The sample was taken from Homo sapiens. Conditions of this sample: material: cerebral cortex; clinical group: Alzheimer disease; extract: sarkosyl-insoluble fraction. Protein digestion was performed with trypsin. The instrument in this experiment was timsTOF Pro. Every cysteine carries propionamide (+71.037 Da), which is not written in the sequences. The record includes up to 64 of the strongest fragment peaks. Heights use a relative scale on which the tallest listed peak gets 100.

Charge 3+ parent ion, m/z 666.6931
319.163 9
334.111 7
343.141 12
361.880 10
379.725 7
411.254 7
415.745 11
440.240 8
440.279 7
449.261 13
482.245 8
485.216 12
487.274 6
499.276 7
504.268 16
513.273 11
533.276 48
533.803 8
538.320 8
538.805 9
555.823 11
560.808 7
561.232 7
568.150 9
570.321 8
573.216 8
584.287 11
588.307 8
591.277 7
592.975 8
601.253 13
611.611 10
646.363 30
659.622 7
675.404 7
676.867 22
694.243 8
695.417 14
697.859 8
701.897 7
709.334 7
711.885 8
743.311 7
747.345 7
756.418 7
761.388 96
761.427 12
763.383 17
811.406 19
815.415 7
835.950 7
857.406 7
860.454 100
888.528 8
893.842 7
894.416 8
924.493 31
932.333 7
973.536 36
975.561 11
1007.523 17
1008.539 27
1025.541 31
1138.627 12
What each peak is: b4 at 485.216, y9^2+ at 487.274, b9-H2O^2+ at 504.268, b9^2+ at 513.273, y5 at 533.276, b10-H2O^2+ at 560.808, b5 at 584.287, y6 at 646.363, b12^2+ at 676.867, y7 at 761.388, b7 at 811.406, y8 at 860.454, b8 at 924.493, y9 at 973.536, b9-H2O at 1007.523, b9 at 1025.541, b10 at 1138.627
Call: YSPHVLNLTLVDLPGMTK (prob. 0.99)
Error: -4.1 ppm; Explained intensity: 55%; Backbone bonds with an ion: 9 of 17; Measured neutral mass: 1997.057 Da; Specificity: one end was not made by the enzyme